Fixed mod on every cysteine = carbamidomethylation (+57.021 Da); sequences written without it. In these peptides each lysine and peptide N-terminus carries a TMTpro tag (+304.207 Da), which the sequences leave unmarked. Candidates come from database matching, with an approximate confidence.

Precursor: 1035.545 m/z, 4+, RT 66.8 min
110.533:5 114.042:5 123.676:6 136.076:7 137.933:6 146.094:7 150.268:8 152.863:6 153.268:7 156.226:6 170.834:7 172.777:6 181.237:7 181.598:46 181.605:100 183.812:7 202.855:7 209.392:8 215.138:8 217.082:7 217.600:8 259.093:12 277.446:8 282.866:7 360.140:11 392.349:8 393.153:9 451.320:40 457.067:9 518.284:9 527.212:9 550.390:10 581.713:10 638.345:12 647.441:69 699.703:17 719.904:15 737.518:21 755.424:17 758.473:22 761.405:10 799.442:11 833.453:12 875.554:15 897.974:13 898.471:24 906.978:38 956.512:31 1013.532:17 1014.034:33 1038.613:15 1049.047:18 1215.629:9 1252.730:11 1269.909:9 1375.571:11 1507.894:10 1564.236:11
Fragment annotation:
y1 +K 451.320
y2 +V 550.390
y3 +P 647.441
y5 +VE 875.554
y6 +Y 1038.613
b1 +K 737.518
b8 2+ 719.904
b9 2+ +A 755.424
b12 2+ +SSE 906.978
b13 2+ +V 956.512
b14 2+ +N 1013.532
b15 2+ +A 1049.047
y4-H2O 758.473
b11-H2O 2+ 833.453
b12-H2O 2+ 897.974
b12-NH3 2+ 898.471
internal-TL 215.138
internal-TD 217.082
internal-EE 259.093
internal-TEE 360.140
Imm-Y 136.076
b14 2+ 13C 1014.034
Interpretation: KPTTDEGTASSEVNATEEMSTLVNYVEPVK
Confidence in the match: 0.90
Mods: only the fixed ones
Matched intensity: 51%
Protein match: 1-phosphatidylinositol 4,5-bisphosphate phosphodiesterase beta-3 (Plcb3, P51432)
Organism: Mus musculus
Precursor neutral mass: 4138.151 Da
Order not shown by the fragments: P2-T8, S10-E12, T16-N24, V26-E27

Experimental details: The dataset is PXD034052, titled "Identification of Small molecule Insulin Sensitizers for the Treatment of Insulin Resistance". The specimen is from Mus musculus. The sample: multiplex: pooled TMTpro-16plex channels of mixed experimental conditions. Proteins were proteolysed with trypsin. Instrument: Orbitrap Eclipse, HCD.